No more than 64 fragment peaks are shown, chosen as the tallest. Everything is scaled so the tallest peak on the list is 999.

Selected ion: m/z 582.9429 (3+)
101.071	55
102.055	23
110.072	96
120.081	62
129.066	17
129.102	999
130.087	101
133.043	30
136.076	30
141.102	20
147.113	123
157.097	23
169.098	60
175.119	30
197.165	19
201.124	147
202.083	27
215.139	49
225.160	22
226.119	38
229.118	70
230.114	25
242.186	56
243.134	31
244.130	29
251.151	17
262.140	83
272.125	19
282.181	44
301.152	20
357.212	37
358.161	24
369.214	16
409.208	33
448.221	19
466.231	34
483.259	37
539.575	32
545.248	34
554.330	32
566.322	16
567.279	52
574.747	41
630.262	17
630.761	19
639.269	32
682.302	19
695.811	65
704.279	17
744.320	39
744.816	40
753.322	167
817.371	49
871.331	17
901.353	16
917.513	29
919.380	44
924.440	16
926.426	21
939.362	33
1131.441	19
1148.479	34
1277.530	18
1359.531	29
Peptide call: LKDLETQSQDGTFDK with a sodium ion in place of a proton (+21.982 Da) (unlocalised)
Confidence in the match: good
Explained peaks: 101.07 immonium Q, 102.06 immonium E, 120.08 immonium F, 129.10 y1-H2O, 130.09 y1-NH3, 147.11 y1, 225.16 b2-NH3, 242.19 b2, 244.13 y2-H2O, 262.14 y2, 357.21 b3, 358.16 int(DLE), 409.21 y3, 545.25 y14³⁺, 567.28 y5, 574.75 y10²⁺, 630.26 y11-H2O²⁺, 630.76 y11-NH3²⁺, 639.27 y11²⁺, 695.81 y12²⁺, 704.28 y6, 744.32 y13-H2O²⁺, 744.82 y13-NH3²⁺, 753.32 y13²⁺, 817.37 y14²⁺, 901.35 y8-H2O, 919.38 y8, 1131.44 y10-NH3, 1148.48 y10, 1277.53 y11

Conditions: Proteins were digested with trypsin. Peptides were fragmented with HCD and the spectra were recorded on Q Exactive HF.